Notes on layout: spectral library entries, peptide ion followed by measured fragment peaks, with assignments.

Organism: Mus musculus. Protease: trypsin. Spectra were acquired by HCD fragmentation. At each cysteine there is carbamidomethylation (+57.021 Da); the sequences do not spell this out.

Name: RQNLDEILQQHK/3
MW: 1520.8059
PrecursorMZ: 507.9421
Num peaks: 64
110.071 43 imm(H)
120.081 6
129.102 22 y1-H2O
130.050 16
130.086 15 y1-NH3
131.081 8
136.076 12
141.066 12
147.112 28 y1
159.077 11
169.061 20
187.072 7
218.150 11
233.128 15
237.135 10
245.077 7 int(DE)
249.098 6
263.151 6
266.162 12 y2-H2O
284.172 26 y2
285.169 7 b2
298.104 6
305.651 7 b5-NH3^2+
319.198 14
327.190 11 y5^2+
394.221 9 y3-H2O
395.208 13 y3-NH3
399.210 35 b3
412.227 10 y3
430.228 8
446.251 7
484.298 6 a4
487.237 10
493.215 20
501.241 6
505.249 6
511.225 41
512.298 14 b4
522.276 13 y4-H2O
523.260 25 y4-NH3
540.287 17 y4
565.255 6
565.750 14
587.315 8
595.298 15
603.293 6
604.305 31
605.324 34
627.320 58 b5
653.370 42 y5
659.823 6
668.831 12
697.345 14
716.357 9
728.363 14 a6
734.370 10
743.344 14
753.331 6
756.362 100 b6
766.461 13 y6
771.341 18
841.453 10 a7
869.450 25 b7
994.482 6
ID confidence: confident, 99%

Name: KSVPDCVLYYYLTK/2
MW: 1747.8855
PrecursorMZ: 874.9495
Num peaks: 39
110.071 51
120.081 52
129.102 86 y1-H2O
130.065 27
130.086 24 y1-NH3
136.075 86 imm(Y)
147.113 37 y1
159.092 59
173.129 37
175.119 38
201.124 26
206.048 19
221.129 26
240.419 22
248.162 62 y2
279.182 19
297.157 22
297.194 31 b3-H2O
315.203 46 b3
361.246 24 y3
381.179 21
524.310 38 y4
585.277 31
610.286 23
687.359 50 y5
697.317 34
717.861 30 y11^2+
748.340 24 int(PDCVLY)
850.431 21 y6
958.437 43
963.506 26 y7
1045.486 37 b9-NH3
1062.538 29 b9
1132.503 76
1225.594 38 b10
1288.670 23
1336.566 43
1434.686 100 y11
1450.639 34
ID confidence: confident, 99%